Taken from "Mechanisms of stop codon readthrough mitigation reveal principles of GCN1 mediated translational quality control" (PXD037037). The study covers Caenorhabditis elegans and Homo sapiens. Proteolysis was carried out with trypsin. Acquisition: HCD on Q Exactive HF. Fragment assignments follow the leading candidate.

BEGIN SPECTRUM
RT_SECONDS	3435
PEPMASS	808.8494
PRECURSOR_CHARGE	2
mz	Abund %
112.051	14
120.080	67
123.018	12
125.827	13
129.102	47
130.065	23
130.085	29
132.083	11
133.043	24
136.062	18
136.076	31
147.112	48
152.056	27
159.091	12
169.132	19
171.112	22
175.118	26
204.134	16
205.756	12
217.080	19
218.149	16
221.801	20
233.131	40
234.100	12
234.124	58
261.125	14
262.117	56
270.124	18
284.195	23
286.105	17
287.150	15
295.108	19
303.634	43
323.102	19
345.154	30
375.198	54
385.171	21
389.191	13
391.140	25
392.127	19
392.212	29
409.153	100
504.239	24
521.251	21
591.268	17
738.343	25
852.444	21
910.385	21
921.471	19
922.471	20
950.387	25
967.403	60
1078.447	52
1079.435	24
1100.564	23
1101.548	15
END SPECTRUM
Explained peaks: y(1) = 147.112; y(2) = 204.134; y(4) = 375.198; y(5) = 504.239; y(6) = 591.268; y(7) = 738.343; y(9) = 910.385; y(10) = 967.403; b(2) = 262.117; b(3) = 409.153; y(1)-18 = 129.102; y(1)-17 = 130.085; y(10)-17 = 950.387; y(11)-17 = 1078.447; b(3)-64 = 345.154; b(3)-18 = 391.140; b(3)-17 = 392.127; a(2) = 234.124; SE internal = 217.080; M[Oxidation]I-28 internal = 233.131; M[Oxidation]I internal = 261.125; FM[Oxidation] internal = 295.108; Imm-F = 120.080
Best hit: NFM[Oxidation]IQGGDFSEGNGK (very high)
PTMs: oxidation on M3; Theoretical neutral mass: 1615.6937 Da; Error: -5.8 ppm; Taxon: Homo sapiens; Order not shown by the fragments: N1-F2, I4-Q5, G7-D8, G12-N13